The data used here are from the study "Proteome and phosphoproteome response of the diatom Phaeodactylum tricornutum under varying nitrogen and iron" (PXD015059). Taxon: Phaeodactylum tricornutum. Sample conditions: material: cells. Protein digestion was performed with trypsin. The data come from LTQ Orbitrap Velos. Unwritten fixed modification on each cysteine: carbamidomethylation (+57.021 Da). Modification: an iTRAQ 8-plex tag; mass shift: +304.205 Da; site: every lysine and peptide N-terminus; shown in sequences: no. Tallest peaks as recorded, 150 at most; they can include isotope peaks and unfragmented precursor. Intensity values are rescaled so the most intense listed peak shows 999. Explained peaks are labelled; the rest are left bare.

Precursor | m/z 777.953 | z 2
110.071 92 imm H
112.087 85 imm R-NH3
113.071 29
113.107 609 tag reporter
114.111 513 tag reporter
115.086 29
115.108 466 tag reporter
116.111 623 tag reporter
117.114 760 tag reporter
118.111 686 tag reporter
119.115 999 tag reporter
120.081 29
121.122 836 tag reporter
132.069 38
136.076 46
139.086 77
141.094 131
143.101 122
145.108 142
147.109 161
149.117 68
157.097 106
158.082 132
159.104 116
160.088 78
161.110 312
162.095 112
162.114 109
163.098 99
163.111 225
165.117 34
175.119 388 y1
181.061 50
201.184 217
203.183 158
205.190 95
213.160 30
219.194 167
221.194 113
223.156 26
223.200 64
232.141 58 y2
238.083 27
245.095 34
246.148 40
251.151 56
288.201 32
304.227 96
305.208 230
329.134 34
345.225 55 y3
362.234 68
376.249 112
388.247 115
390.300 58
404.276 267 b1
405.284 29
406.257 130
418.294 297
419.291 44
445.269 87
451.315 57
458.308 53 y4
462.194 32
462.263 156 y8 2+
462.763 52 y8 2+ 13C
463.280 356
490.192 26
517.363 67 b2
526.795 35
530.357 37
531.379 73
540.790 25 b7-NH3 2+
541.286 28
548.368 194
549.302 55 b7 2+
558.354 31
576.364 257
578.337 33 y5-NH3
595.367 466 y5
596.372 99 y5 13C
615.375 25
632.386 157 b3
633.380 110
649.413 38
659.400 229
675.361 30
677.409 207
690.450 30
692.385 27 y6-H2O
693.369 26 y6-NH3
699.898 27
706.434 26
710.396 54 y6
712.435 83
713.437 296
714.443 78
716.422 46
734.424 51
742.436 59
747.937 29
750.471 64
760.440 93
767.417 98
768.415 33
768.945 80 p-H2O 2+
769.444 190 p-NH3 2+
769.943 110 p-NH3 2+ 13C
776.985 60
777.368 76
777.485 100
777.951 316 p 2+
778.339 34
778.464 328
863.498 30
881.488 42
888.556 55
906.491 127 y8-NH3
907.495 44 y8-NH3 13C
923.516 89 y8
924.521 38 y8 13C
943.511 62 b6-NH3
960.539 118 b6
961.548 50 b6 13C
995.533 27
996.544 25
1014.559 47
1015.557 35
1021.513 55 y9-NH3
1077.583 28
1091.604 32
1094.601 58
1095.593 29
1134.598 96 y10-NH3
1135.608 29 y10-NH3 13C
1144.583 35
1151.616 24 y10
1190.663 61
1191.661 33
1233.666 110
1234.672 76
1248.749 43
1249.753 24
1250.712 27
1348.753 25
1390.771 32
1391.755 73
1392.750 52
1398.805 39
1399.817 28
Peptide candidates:
* VIDGRDHLLGR, 99%
Molecular formula: C60[13C]7H115N22[15N]O19
Matched intensity: 50%
Bonds covered: 9 of 10
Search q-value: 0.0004
Protein's organism: Phaeodactylum tricornutum
Precursor neutral mass: 1553.891 Da
Residues whose order the peaks leave open: G4-R5